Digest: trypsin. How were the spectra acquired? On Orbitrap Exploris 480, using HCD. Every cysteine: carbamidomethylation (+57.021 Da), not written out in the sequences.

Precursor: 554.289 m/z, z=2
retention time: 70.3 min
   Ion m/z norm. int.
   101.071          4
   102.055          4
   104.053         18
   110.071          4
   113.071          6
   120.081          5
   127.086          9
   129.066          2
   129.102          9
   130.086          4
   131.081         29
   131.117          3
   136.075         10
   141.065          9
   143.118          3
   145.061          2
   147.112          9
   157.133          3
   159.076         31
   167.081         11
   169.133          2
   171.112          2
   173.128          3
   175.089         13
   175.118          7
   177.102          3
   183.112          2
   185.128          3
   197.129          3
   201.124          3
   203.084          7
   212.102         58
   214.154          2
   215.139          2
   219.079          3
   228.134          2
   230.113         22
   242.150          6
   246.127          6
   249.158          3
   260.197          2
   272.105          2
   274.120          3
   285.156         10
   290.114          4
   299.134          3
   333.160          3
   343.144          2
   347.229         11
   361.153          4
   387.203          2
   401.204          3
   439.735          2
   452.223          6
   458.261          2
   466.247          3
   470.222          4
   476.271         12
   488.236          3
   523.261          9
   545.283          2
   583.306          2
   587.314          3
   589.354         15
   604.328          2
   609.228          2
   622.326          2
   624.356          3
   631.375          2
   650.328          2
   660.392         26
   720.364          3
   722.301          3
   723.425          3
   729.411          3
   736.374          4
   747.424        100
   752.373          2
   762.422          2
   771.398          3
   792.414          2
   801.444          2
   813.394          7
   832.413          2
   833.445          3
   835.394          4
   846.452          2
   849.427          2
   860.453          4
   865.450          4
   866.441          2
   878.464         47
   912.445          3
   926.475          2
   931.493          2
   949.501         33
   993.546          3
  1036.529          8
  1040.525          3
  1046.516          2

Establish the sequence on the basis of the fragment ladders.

The uncharged mass of the precursor at m/z 554.289 (2+) is 1106.563 Da.

We read the y series from the C-terminus, starting from water plus a proton (19.018):
y1 147.112: +128.094 = K
y2 260.197: +113.085 = L/I
y3 347.229: +87.032 = S
y4 476.271: +129.042 = E
y5 589.354: +113.083 = L/I
y6 660.392: +71.038 = A
y7 747.424: +87.032 = S
y8 878.464: +131.040 = M
y9 949.501: +71.037 = A
y10 1036.529: +87.028 = S
Between the last y ion and the whole peptide (MH+): 71.04 = A

In the b series, reading runs from the N-terminus and begins at a proton (1.007):
b2 159.076: +158.069 = possibly A + S, or G + T
b3 230.113: +71.037 = A
b4 361.153: +131.040 = M

The assignment is ASAMSAIESIK, and calculation gives its mass as 1106.564 Da. The ladders do not distinguish L from I.

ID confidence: secure, 99%
Ion assignments: 747.424 = y7, 212.102 = b3-H2O, 878.464 = y8, 949.501 = y9, 159.076 = b2, 131.081 = a2, 660.392 = y6, 230.113 = b3, 104.053 = imm(M), 589.354 = y5, 175.089 = int. AM-CO, 476.271 = y4, 347.229 = y3, 141.065 = b2-H2O, 147.112 = y1, 129.102 = y1-H2O, 1036.529 = y10, 203.084 = int. AM, 130.086 = y1-NH3, 290.114 = int. SAM, 860.453 = y8-H2O, 361.153 = b4, 102.055 = imm(E), 201.124 = int. SI, 333.160 = a4, 173.128 = int. SI-CO, 729.411 = y7-H2O, 219.079 = int. MS, 466.247 = y9-H2O^2, 401.204 = int. SAIE, 157.133 = int. AI-CO, 185.128 = int. AI, 272.105 = int. SAM-H2O, 260.197 = y2, 458.261 = y4-H2O, 931.493 = y9-H2O, 439.735 = y8^2, 343.144 = b4-H2O, 183.112 = int. SI-H2O, 545.283 = precursor-H2O^2